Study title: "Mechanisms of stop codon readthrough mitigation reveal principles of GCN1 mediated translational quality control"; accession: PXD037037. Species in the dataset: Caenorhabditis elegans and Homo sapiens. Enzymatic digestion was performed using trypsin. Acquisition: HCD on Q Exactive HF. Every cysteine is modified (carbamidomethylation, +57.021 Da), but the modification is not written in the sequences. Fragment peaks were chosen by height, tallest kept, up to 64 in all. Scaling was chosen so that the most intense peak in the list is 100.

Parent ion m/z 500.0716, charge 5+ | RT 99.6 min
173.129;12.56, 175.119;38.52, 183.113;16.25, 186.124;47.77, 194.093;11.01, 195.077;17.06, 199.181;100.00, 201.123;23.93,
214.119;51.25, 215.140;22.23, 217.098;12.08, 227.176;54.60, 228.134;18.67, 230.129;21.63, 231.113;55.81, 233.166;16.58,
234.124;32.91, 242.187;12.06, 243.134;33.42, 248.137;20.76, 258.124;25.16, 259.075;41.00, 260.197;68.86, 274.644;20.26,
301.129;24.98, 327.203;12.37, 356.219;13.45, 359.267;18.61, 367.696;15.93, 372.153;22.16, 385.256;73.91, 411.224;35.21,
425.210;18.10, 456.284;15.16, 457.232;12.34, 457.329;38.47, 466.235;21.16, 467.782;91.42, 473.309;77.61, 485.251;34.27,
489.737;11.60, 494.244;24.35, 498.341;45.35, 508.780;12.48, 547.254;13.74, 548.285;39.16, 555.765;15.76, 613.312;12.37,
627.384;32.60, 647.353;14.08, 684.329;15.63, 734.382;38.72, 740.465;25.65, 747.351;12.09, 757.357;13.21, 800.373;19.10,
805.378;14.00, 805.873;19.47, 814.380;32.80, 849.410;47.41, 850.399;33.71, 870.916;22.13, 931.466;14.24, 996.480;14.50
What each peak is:
y2 +LK	260.20
y3 +V	359.27
y4 +N	473.31
b2 +IL	227.18
b3 +E	356.22
b8	931.47
b8(2+)	466.24
y2-H2O	242.19
y4-NH3	456.28
b8-H2O(2+)	457.23
a2	199.18
int. NVL	327.20
Candidate sequences:
#1 ILEVDHHSLINTTHENAVNVLK (confidence 90%)
Formula: C109H178N32O35
Calculated monoisotopic mass: 2495.3132 Da
Share of listed intensity explained: 23%
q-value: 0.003
Source protein: Disks large homolog 1 (dlg-1, G5ECY0)
Taxon: Caenorhabditis elegans
Measured neutral mass: 2495.322 Da
Residues the ladder does not order: V4-S8, L9-V18, L21-K22
Likely co-fragmented peptide: QFINFDSVHYTK, 3+, precursor 500.25. Ions: y3 411.22, y4 548.29, y5 647.35, y6 734.38, y7 849.41, y8 996.48